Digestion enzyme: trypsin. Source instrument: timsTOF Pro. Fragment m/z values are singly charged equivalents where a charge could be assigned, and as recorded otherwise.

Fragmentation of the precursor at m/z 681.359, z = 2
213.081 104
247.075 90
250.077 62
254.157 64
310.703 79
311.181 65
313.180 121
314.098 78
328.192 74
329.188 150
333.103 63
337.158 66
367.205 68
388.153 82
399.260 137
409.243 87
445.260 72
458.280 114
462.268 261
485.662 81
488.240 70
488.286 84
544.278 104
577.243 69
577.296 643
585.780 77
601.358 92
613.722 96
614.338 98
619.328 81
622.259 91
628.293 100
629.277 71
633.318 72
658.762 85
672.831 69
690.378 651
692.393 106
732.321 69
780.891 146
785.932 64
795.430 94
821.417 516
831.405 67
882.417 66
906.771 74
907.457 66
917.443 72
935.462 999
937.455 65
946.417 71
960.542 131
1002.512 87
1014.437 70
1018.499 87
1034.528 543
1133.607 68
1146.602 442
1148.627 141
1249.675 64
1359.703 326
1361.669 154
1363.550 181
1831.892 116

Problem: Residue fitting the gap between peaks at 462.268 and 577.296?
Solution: The separation is 115.028, consistent with asparagine (N) with deamidation at residue mass 115.027.

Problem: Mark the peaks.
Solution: 462.268 (y(4)), 577.296 (y(5)), 690.378 (y(6)), 821.417 (y(7)), 935.462 (y(8)), 1034.528 (y(9)), 1133.607 (y(10)), 328.192 (b(3)), 917.443 (y(8)-H2O), 409.243 (b(4)-H2O)

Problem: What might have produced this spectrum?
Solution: EVVVNMLN[+0.9840]SLSR 99%